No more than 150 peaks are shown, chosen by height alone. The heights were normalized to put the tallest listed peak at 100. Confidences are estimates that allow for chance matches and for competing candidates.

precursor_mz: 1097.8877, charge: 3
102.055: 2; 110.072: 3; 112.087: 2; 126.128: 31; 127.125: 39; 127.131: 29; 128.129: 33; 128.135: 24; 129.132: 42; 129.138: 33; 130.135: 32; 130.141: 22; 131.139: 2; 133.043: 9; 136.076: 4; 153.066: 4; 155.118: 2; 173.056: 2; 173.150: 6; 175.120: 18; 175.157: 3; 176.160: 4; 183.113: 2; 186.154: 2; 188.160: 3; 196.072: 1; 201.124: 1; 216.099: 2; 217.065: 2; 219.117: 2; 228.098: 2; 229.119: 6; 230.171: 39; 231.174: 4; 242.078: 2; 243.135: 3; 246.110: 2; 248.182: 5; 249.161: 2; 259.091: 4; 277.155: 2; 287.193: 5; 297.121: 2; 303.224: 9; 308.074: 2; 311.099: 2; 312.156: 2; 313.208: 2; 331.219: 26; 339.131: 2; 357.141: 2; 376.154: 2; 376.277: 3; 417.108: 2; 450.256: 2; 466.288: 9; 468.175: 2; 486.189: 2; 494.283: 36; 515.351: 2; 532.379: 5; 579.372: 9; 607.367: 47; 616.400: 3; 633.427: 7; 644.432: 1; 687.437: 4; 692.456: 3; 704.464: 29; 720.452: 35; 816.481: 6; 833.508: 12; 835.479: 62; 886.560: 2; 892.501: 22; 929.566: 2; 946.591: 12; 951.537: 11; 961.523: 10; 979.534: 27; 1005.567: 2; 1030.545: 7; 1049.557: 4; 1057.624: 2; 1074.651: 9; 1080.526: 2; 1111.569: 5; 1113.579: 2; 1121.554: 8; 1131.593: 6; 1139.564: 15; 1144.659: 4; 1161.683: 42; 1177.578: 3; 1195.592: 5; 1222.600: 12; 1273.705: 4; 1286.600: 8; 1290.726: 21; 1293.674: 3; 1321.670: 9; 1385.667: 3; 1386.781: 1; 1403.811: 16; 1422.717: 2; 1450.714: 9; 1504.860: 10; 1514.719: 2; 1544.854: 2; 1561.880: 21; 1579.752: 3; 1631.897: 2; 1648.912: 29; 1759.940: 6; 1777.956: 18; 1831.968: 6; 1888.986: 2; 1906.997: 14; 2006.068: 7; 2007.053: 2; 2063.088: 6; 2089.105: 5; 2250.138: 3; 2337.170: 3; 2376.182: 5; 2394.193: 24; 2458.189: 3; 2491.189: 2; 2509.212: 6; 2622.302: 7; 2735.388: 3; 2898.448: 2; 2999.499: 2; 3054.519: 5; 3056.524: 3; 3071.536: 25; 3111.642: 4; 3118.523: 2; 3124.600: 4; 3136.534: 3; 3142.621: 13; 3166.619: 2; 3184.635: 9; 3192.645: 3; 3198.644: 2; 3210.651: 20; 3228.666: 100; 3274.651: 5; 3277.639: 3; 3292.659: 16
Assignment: (+229.16)-TYLLDGSC(+57.02)M(+15.99)VEESGTLESQLEATK(+229.16)R
Assignment confidence: 0.99
Mods: a TMT 6/10/11-plex tag on the N-terminus, carbamidomethylation on C8, oxidation on M9 and a TMT 6/10/11-plex tag on K24 | Cleavages seen: 24 of 24 | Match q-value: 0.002 | Precursor neutral mass: 3290.641 Da | Residues whose order the peaks leave open: none
Peak assignments: E immonium at 102.055; R-NH3 immonium at 112.087; tag reporter at 126.128; tag reporter at 127.125; tag reporter at 127.131; tag reporter at 128.129; tag reporter at 128.135; tag reporter at 129.132; tag reporter at 129.138; tag reporter at 130.135; tag reporter at 130.141; tag reporter at 131.139; C(cam) immonium at 133.043; Y immonium at 136.076; int DG at 173.056; y1 at 175.120; int LD-CO at 201.124; int SQ at 216.099; int SGT-H2O at 228.098; int LD at 229.119; cleaved tag at 230.171; cleaved tag M+1 at 231.174; int LE at 243.135; int SGT at 246.110; int YL-CO at 249.161; int EE at 259.091; int YL at 277.155; a1 at 303.224; int C(+57.02)M(+15.99) at 308.074; b1 at 331.219; int M(+15.99)VE at 376.154; a2 at 466.288; b2 at 494.283; y2-NH3 at 515.351; y2 at 532.379; a3 at 579.372; b3 at 607.367; y3-NH3 at 616.400; y3 at 633.427; y4-NH3 at 687.437; a4 at 692.456; y4 at 704.464; b4 at 720.452; y5-NH3 at 816.481; y5 at 833.508; b5 at 835.479; b6 at 892.501; y6-NH3 at 929.566; y6 at 946.591; a7 at 951.537; b7-H2O at 961.523; b7 at 979.534; y7-NH3 at 1057.624; y7 at 1074.651; a8 at 1111.569; b8-H2O at 1121.554; b8 at 1139.564; y8-NH3 at 1144.659; y8 at 1161.683; b9-CH4SO at 1222.600; y9-NH3 at 1273.705; b9 at 1286.600; y9 at 1290.726; b10-CH4SO at 1321.670; b10 at 1385.667; y10-NH3 at 1386.781; y10 at 1403.811; b11-CH4SO at 1450.714; y11 at 1504.860; b11 at 1514.719; y12-NH3 at 1544.854; y12 at 1561.880; b12-CH4SO at 1579.752; y13-NH3 at 1631.897; y13 at 1648.912; y14-H2O at 1759.940; y14 at 1777.956; y15-H2O at 1888.986; y15 at 1906.997; y16 at 2006.068; y17-CH4SO at 2089.105

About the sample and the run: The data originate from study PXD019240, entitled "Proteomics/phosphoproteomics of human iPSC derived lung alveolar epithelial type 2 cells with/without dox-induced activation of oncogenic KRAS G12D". Biological source: Homo sapiens. Experimental condition: strain: iPSC line with NKX2-1 GFP and SFTPC tdTomato reporters; material: iPSC-derived alveolar epithelial type 2 cells; genotype: doxycycline-inducible KRAS G12D in AAVS1; extract: whole proteome; tmt mix: doxycycline vs vehicle. Enzyme used for proteolysis: trypsin. Spectra from Q Exactive HF-X. Fragment peaks have been charge-reduced to 1+ wherever their charge could be determined.